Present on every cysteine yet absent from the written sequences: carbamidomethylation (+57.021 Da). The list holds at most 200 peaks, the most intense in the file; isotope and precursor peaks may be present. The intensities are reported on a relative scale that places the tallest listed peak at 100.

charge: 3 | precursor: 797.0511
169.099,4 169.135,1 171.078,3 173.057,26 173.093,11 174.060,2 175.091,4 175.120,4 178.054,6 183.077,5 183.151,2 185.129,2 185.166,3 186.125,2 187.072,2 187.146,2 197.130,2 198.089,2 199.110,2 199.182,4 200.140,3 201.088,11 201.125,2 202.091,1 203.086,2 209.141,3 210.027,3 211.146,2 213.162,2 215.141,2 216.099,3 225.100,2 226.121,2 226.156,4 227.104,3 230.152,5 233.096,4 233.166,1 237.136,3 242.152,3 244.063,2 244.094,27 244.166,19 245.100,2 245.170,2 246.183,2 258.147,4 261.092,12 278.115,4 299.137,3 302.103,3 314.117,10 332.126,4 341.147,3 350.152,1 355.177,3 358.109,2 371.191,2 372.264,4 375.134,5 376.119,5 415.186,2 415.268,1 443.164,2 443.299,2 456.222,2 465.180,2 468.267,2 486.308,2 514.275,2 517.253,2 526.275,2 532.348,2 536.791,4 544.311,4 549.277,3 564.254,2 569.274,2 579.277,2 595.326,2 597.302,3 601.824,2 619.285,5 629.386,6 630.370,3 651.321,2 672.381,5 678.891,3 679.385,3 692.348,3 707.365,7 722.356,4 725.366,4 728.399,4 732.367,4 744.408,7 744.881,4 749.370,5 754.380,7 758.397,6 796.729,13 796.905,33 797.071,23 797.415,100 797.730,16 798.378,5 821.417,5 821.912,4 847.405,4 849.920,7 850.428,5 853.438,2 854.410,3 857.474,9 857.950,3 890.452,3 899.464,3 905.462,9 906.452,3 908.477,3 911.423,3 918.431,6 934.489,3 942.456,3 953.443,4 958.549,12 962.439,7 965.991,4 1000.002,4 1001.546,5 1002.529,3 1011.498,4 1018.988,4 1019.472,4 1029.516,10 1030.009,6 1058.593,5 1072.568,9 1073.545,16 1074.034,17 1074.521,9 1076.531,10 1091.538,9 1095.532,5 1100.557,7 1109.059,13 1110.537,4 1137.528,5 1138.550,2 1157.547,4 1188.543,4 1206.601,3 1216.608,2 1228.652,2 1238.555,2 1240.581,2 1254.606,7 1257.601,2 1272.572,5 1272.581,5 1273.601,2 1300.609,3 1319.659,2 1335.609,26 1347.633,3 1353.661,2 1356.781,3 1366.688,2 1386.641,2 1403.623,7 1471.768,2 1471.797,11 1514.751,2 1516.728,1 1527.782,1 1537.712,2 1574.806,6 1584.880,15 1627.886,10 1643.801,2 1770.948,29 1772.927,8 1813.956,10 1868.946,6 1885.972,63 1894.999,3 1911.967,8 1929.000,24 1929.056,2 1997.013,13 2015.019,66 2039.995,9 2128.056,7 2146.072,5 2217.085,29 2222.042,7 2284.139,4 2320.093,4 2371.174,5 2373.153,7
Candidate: [Carbamyl]-EAMEDGEIDGNKVTLDWAKPK
Probability correct: 0.75
Lower-ranked matches: something else (0.25)
Fragment annotation:
| m/z | ion |
|---|---|
| 244.166 | y2 |
| 372.264 | y3 |
| 443.299 | y4 |
| 629.386 | y5 |
| 744.408 | y6 |
| 958.549 | y8 |
| 1356.781 | y12 |
| 678.891 | y12^2 |
| 1471.797 | y13 |
| 1584.880 | y14 |
| 857.474 | y15^2 |
| 1770.948 | y16 |
| 1885.972 | y17 |
| 2015.019 | y18 |
| 2146.072 | y19 |
| 1073.545 | y19^2 |
| 2217.085 | y20 |
| 1109.059 | y20^2 |
| 173.057 | b1 |
| 244.094 | b2 |
| 375.134 | b3 |
| 226.156 | y2-H2O |
| 1868.946 | y17-NH3 |
| 934.489 | y17-H2O^2 |
| 1997.013 | y18-H2O |
| 2128.056 | y19-H2O |
| 1100.557 | y20-NH3^2 |
| 216.099 | a2 |
| 175.091 | int(AM-CO) |
| 187.072 | int(GE) |
| 187.146 | int(TL-CO) |
| 197.130 | int(TL-H2O) |
| 200.140 | int(AK) |
| 201.125 | int(VT) |
| 203.086 | int(AM) |
| 215.141 | int(TL) |
| 233.096 | int(ME-CO) |
| 261.092 | int(ME) |
| 358.109 | int(MED-H2O) |
| 376.119 | int(MED) |
| 415.186 | int(DGEI) |
| 174.060 | b1 isotope |
| 245.100 | b2 isotope |
| 245.170 | y2 isotope |

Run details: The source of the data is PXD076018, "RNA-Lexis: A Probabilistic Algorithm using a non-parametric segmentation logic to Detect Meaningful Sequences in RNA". The sample was obtained from Homo sapiens. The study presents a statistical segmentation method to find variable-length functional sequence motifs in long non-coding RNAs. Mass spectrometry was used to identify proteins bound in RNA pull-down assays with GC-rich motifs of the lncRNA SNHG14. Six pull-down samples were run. Proteolytic enzyme: trypsin. Instrument of acquisition: Orbitrap Exploris 480. These are deconvoluted peaks, so an ion of higher charge, the precursor included, can appear at its 1+ m/z.